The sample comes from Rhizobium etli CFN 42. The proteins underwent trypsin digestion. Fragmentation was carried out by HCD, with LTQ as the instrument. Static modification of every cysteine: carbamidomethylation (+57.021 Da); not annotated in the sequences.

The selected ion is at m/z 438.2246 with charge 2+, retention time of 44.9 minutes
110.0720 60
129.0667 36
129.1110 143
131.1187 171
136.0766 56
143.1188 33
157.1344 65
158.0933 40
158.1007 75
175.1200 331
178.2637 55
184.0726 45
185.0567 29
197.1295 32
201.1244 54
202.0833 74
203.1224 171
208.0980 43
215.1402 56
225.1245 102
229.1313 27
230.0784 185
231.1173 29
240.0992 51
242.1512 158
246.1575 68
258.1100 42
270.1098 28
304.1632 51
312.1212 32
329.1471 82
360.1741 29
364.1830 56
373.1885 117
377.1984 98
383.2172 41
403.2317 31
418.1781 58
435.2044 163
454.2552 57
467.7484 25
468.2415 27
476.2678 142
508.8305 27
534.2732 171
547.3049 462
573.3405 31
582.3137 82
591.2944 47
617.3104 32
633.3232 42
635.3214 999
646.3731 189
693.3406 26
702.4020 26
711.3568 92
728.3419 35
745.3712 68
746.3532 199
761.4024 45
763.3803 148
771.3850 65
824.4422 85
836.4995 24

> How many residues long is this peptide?
Number of residues: 8.

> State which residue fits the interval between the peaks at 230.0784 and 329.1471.
The peaks are 99.0687 apart, matching valine (V) with residue mass 99.0684.

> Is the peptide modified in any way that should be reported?
Modifications to report: none.

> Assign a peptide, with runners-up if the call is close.
* NDVAVMAR (0.99)

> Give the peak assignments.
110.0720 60 ?
129.0667 36 ?
129.1110 143 ?
131.1187 171 ?
136.0766 56 ?
143.1188 33 ?
157.1344 65 ?
158.0933 40 y1-NH3
158.1007 75 ?
175.1200 331 y1
178.2637 55 ?
184.0726 45 ?
185.0567 29 ?
197.1295 32 ?
201.1244 54 ?
202.0833 74 a2
203.1224 171 ?
208.0980 43 ?
215.1402 56 ?
225.1245 102 ?
229.1313 27 y2-NH3
230.0784 185 b2
231.1173 29 ?
240.0992 51 ?
242.1512 158 ?
246.1575 68 y2
258.1100 42 ?
270.1098 28 ?
304.1632 51 ?
312.1212 32 b3-NH3
329.1471 82 b3
360.1741 29 y3-NH3
364.1830 56 ?
373.1885 117 ?
377.1984 98 y3
383.2172 41 ?
403.2317 31 ?
418.1781 58 ?
435.2044 163 ?
454.2552 57 ?
467.7484 25 ?
468.2415 27 ?
476.2678 142 y4
508.8305 27 ?
534.2732 171 ?
547.3049 462 y5
573.3405 31 ?
582.3137 82 ?
591.2944 47 ?
617.3104 32 ?
633.3232 42 ?
635.3214 999 ?
646.3731 189 y6
693.3406 26 ?
702.4020 26 ?
711.3568 92 ?
728.3419 35 ?
745.3712 68 ?
746.3532 199 ?
761.4024 45 y7
763.3803 148 ?
771.3850 65 ?
824.4422 85 ?
836.4995 24 ?
Probable co-eluting peptide: MVEQLEQAHAR, charge 3, m/z 437.89; its peaks: 231.1173 (b2), 383.2172 (y3), 454.2552 (y4), 582.3137 (y5), 711.3568 (y6), 824.4422 (y7)